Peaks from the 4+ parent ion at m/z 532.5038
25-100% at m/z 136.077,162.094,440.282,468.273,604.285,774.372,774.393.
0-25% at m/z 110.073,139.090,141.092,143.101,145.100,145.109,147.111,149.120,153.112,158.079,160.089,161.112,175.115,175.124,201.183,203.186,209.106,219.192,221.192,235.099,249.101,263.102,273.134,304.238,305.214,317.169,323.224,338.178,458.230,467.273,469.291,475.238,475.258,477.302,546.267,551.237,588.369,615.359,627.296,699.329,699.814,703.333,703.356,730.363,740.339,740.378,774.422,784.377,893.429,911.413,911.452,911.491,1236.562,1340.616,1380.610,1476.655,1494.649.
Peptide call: (itraq8)-YFDGSGGNNHAVEHYR
Confidence: almost certain, 99%
Formula: C86[13C]7H131N28[15N]O29; Mass error: -0.6 ppm; Cleavages seen: 10 of 15; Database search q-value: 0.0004; Source protein: Triosephosphate isomerase (USP5, A0ABI7XRR2)
Peaks accounted for:
338.178  y_2
475.238  y_3
604.285  y_4
703.356  y_5
774.393  y_6
911.452  y_7
627.296  y_11++
1340.616  y_12
699.329  y_13++
468.273  b_1
730.363  b_3
893.429  y_7-H2O
1236.562  y_11-NH3
1380.610  y_13-NH3
1494.649  y_14-H2O
440.282  a_1
209.106  internal HA
263.102  internal FD
110.073  immonium H
136.077  immonium Y
305.214  intact tag

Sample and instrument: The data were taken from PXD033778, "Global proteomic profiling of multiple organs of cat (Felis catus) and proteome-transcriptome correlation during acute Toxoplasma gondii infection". The specimen is from Felis catus. Recorded for this sample: time: 7 days post-infection. Cleaved with trypsin. Which instrument? TripleTOF 5600.